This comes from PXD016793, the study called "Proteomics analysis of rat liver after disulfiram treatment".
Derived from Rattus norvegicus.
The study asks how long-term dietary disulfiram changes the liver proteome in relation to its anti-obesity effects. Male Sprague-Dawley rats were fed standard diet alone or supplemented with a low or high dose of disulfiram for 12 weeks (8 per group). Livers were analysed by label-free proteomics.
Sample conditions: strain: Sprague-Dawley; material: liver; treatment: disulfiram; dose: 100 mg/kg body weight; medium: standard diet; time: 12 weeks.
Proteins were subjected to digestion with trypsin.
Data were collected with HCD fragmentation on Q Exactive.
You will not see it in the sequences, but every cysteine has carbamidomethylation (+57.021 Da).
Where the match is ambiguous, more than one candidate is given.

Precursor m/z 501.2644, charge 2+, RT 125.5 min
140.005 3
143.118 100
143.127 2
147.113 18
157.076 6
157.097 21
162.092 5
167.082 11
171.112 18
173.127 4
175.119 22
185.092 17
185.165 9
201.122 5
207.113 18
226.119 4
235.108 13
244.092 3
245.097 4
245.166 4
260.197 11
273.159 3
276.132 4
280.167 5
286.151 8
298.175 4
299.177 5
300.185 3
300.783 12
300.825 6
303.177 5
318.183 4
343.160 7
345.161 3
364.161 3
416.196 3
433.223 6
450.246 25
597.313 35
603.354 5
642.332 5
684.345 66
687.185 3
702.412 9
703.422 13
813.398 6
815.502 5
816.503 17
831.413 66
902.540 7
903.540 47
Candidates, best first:
1. GIFSFFQR	0.99
Theoretical neutral mass: 1000.5131 Da
Matched intensity: 57%
Bond coverage: 6 of 7
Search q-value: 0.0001
Observed mass: 1000.514 Da
Identified fragments: [(175.119, "y(1)"), (303.177, "y(2)"), (450.246, "y(3)"), (597.313, "y(4)"), (684.345, "y(5)"), (831.413, "y(6)"), (171.112, "b(2)"), (318.183, "b(3)"), (286.151, "y(2)-NH3"), (813.398, "y(6)-H2O"), (143.118, "a(2)"), (207.113, "internal-FS-CO"), (235.108, "internal-FS"), (276.132, "internal-FQ")]